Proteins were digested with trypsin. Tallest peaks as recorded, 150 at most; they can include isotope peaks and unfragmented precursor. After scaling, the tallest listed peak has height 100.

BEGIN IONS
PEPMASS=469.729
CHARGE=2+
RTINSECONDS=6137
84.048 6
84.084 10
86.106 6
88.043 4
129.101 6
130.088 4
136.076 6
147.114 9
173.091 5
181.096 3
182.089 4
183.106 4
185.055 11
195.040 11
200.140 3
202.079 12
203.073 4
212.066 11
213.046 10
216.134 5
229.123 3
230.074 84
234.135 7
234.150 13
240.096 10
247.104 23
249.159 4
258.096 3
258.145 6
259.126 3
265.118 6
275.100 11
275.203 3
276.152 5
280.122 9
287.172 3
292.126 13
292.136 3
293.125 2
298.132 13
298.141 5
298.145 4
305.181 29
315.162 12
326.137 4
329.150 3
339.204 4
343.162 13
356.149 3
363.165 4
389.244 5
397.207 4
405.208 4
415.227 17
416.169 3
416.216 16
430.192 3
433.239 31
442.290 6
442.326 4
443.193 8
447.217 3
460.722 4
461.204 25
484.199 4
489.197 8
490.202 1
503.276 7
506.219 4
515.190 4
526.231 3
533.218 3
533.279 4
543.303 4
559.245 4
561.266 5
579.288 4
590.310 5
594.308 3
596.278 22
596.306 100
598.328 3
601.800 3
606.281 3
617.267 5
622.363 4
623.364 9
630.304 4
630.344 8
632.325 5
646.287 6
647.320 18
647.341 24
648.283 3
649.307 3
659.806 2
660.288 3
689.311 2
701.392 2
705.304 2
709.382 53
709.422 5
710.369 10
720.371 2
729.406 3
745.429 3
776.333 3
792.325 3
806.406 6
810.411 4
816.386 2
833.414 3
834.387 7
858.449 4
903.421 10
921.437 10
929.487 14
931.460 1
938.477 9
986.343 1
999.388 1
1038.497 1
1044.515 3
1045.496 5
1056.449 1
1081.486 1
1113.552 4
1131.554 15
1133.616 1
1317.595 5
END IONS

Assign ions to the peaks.
147.114 [y1 +K] | 305.181 [y3 +AS] | 433.239 [y4 +Q] | 596.306 [y5 +Y] | 709.382 [y6 +I] | 230.074 [b2 +DN] | 343.162 [b3 +I] | 506.219 [b4 +Y] | 705.304 [b6 +QA] | 129.101 [y1-H2O] | 130.088 [y1-NH3] | 216.134 [y2-H2O] | 287.172 [y3-H2O] | 415.227 [y4-H2O] | 416.216 [y4-NH3] | 579.288 [y5-NH3] | 806.406 [y7-NH3] | 212.066 [b2-H2O] | 213.046 [b2-NH3] | 326.137 [b3-NH3] | 489.197 [b4-NH3] | 617.267 [b5-NH3] | 202.079 [a2] | 315.162 [a3] | 460.722 [prec-H2O^2+] | 292.126 [int. YQ] | 363.165 [int. YQA] | 405.208 [int. IYQ] | 136.076 [immonium Y] | 490.202 [b4-NH3 M+1]

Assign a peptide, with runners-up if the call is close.
DNIYQASK
Reliability: 99%
Close rivals: none

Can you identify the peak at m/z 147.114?
m/z 147.114 corresponds to y1, i.e. the last residue (K), charge 1+.

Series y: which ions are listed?
y1, y3, y4, y5 and y6.